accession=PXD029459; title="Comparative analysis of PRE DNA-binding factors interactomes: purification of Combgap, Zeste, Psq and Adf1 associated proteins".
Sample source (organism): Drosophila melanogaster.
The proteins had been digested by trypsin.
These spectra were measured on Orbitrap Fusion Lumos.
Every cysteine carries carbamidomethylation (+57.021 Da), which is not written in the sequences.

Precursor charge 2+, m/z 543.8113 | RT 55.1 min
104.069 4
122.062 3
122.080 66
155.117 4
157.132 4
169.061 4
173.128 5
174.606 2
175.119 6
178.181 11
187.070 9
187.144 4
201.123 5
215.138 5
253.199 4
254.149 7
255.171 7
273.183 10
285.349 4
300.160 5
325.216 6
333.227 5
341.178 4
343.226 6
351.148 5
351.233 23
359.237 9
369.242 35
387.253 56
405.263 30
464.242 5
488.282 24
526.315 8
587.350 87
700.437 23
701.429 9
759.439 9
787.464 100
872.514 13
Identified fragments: y1 +R (175.119), y3 +AL (359.237), y4 +E (488.282), y5 +V (587.350), y6 +I (700.437), y7 +S (787.464), b2 +EG (187.070), b3 +I (300.160), b2-H2O (169.061), int(IS-CO) (173.128), int(IS) (201.123)
Top candidate: EGISIVEALR, near certain, 99%
Molecular formula: C47H83N13O16 | Calculated mass: 1085.6081 Da | Precursor error: -0.0 ppm | Backbone bonds with an ion: 7 of 9 | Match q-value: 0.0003 | Source protein: Arginase (Arg, O76895) | Protein's organism: Drosophila melanogaster | Observed mass: 1085.608 Da | Residues the ladder does not order: E1-G2, A8-L9